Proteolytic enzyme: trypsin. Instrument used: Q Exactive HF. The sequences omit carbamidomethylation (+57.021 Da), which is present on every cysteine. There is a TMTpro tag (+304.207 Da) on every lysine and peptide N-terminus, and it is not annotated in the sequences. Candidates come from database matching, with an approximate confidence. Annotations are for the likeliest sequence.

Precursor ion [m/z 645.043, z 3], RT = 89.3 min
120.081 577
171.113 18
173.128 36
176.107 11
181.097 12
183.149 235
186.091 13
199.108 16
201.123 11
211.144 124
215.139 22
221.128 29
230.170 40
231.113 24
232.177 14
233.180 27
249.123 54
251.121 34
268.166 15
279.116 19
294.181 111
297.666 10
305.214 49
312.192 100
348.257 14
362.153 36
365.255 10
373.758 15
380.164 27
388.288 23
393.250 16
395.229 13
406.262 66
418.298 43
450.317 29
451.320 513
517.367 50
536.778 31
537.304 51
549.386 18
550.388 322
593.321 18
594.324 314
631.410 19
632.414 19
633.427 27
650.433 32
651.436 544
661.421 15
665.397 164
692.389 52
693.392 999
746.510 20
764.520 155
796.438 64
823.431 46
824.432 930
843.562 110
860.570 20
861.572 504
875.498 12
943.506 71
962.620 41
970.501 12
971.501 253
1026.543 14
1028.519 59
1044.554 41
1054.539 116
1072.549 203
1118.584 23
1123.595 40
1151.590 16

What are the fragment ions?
{"y1 +K": 451.320, "y2 +V": 550.388, "y3 +T": 651.436, "y4 +L": 764.520, "y5 +P": 861.572, "y6 +T": 962.620, "b1 +T": 406.262, "b2 +M": 537.304, "b3 +G": 594.324, "b4 +V": 693.392, "b5 +M": 824.432, "b6 +F": 971.501, "b7 +T": 1072.549, "y3-H2O": 633.427, "y4-H2O": 746.510, "y4-H2O 2+": 373.758, "y5-H2O": 843.562, "b7-H2O": 1054.539, "b8-H2O": 1151.590, "a4": 665.397, "a5": 796.438, "a6": 943.506, "a7": 1044.554, "int(TP-CO)": 171.113, "int(TV-CO)": 173.128, "int(TP-H2O)": 181.097, "int(PL-CO)": 183.149, "int(TP)": 199.108, "int(TV)": 201.123, "int(PL)": 211.144, "int(LT)": 215.139, "int(FT-CO)": 221.128, "int(FT-H2O)": 231.113, "int(FT)": 249.123, "int(MF-CO)": 251.121, "int(MF)": 279.116, "int(TPL-H2O)": 294.181, "int(TPL)": 312.192, "int(MFT-H2O)": 362.153, "int(MFT)": 380.164, "imm F": 120.081, "intact tag": 305.214}

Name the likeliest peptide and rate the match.
TMGVMFTPLTVK, probability 0.99

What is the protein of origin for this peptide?
Eukaryotic translation initiation factor 3 subunit F (Eif3f, D4AC36), residues 231 to 242 (other genes whose proteins hold it: 1).